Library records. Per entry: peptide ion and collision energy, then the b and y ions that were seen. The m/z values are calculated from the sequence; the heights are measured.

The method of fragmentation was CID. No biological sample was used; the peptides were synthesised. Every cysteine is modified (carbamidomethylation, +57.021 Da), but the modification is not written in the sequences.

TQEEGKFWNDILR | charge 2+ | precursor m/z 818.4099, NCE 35
230.114 2 b(2)
288.203 3 y(2)
337.161 1 b(6)++
359.156 7 b(3)
401.287 28 y(3)
482.256 1 y(7)++
488.199 9 b(4)
516.314 9 y(4)
545.220 6 b(5)
546.303 2 y(8)++
574.814 7 y(9)++
618.270 6 b(10)++
630.357 47 y(5)
639.336 10 y(10)++
673.315 9 b(6)
674.812 1 b(11)++
703.857 22 y(11)++
731.354 3 b(12)++
767.886 6 y(12)++
820.384 1 b(7)
963.505 100 y(7)
1006.463 9 b(8)
1091.600 14 y(8)
1120.506 4 b(9)
1148.621 50 y(9)
1235.533 22 b(10)
1277.664 20 y(10)
1348.617 3 b(11)
1406.706 18 y(11)
1461.701 6 b(12)
1534.765 1 y(12)

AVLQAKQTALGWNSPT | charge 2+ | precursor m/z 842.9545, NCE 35
284.197 2 b(3)
304.150 8 y(3)
412.255 2 b(4)
418.193 7 y(4)
456.269 1 b(9)++
483.293 7 b(5)
541.322 2 b(11)++
604.273 7 y(5)
611.388 7 b(6)
634.362 4 b(12)++
637.330 1 y(12)++
661.294 43 y(6)
691.383 5 b(13)++
701.360 8 y(13)++
734.899 48 b(14)++
739.446 9 b(7)
757.902 14 y(14)++
774.378 37 y(7)
783.425 5 b(15)++
807.436 1 y(15)++
840.494 1 b(8)
845.415 1 y(8)
911.531 35 b(9)
946.463 7 y(9)
1024.615 100 b(10)
1074.521 6 y(10)
1081.636 18 b(11)
1202.616 9 y(11)
1267.716 33 b(12)
1273.654 7 y(12)
1381.759 20 b(13)
1401.712 1 y(13)
1468.791 28 b(14)
1514.796 1 y(14)
1565.844 1 b(15)

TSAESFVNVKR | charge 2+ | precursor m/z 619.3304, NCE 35
175.119 9 y(1)
189.087 3 b(2)
260.124 4 b(3)
303.214 18 y(2)
308.200 3 y(5)++
381.735 1 y(6)++
389.167 16 b(4)
402.282 13 y(3)
425.251 15 y(7)++
476.199 8 b(5)
489.772 27 y(8)++
516.325 69 y(4)
525.291 100 y(9)++
532.275 3 b(10)++
568.807 65 y(10)++
615.394 6 y(5)
623.267 1 b(6)
722.336 7 b(7)
762.462 51 y(6)
836.378 9 b(8)
849.494 94 y(7)
935.447 12 b(9)
978.537 26 y(8)
1049.574 19 y(9)
1063.542 9 b(10)
1136.606 1 y(10)